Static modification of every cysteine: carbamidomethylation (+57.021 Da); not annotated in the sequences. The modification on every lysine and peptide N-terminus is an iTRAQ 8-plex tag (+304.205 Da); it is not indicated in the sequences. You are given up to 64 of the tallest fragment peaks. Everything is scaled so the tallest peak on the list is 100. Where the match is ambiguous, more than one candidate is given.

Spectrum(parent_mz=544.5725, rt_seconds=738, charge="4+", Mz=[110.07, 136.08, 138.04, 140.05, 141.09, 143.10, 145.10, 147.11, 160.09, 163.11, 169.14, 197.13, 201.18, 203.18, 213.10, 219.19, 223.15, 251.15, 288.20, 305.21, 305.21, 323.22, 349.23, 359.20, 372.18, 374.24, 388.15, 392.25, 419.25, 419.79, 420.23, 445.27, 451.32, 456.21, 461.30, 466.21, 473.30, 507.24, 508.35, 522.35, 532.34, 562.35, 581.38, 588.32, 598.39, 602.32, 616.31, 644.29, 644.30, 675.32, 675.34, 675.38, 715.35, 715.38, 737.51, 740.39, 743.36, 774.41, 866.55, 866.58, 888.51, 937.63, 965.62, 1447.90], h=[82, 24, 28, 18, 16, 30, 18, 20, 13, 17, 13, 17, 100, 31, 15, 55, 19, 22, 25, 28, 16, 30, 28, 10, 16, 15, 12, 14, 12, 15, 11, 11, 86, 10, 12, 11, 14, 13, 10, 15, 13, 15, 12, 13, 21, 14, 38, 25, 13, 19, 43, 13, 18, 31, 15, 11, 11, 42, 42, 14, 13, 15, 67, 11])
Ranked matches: {"KEVPVTEGEFK": "confident, 99%"}
Modified residues: only the fixed ones
Chemical formula: C78[13C]21H163N22[15N]3O28
Theoretical neutral mass: 2174.2715 Da
Precursor error: -4.9 ppm
Explained intensity: 18%
Bonds covered: 6 of 10
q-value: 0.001
Order not fixed by the main ion series: P4-V5, T6-E9
Fragment assignments: intact tag = 305.21, y1 = 451.32, b5++ = 581.38, y2 = 598.39, b1 = 737.51, b2 = 866.55, a3 = 937.63, b3 = 965.62

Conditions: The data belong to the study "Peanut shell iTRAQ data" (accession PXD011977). The sample was sourced from Arachis hypogaea. The sample: run type: fraction series; material: shell; extract: high-pH reversed-phase peptide fraction; itraq channels: mixed treatment conditions. For digestion, trypsin was used. Acquired on TripleTOF 5600.